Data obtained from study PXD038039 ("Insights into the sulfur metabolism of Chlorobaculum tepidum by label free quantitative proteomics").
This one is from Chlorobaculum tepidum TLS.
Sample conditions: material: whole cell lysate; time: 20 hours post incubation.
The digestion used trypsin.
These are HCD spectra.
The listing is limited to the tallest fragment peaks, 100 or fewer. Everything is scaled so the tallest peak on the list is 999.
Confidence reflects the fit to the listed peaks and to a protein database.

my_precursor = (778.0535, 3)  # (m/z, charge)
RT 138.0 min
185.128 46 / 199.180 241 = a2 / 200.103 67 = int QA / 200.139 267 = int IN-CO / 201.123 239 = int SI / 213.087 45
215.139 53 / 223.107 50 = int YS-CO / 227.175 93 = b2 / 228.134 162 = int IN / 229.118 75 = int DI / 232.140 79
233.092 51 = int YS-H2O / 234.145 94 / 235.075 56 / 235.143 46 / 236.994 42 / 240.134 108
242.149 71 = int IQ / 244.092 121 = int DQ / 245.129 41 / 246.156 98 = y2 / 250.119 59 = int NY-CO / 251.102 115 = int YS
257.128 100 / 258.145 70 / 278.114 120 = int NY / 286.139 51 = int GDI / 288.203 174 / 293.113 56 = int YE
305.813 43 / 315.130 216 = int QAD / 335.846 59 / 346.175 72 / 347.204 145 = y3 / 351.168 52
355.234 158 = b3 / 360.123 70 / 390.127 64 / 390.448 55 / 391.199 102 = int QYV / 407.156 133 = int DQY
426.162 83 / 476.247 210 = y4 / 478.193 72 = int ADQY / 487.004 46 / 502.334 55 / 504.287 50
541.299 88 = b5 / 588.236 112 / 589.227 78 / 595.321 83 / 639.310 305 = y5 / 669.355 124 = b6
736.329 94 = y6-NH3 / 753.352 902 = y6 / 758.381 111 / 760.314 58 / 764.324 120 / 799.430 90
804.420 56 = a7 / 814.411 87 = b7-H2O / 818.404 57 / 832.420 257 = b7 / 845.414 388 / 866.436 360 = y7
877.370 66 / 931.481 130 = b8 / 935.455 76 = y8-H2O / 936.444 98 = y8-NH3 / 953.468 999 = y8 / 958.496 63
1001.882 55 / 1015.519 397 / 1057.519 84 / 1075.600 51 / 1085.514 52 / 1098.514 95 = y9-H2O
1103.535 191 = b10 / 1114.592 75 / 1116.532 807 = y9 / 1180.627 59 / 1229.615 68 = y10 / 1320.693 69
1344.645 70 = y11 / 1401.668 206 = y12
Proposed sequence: LIQADQYVGDIYSINYETAR
P(correct): 0.99
Formula: C104H158N26O35 | Precursor error: +0.2 ppm | Bond coverage: 16 of 19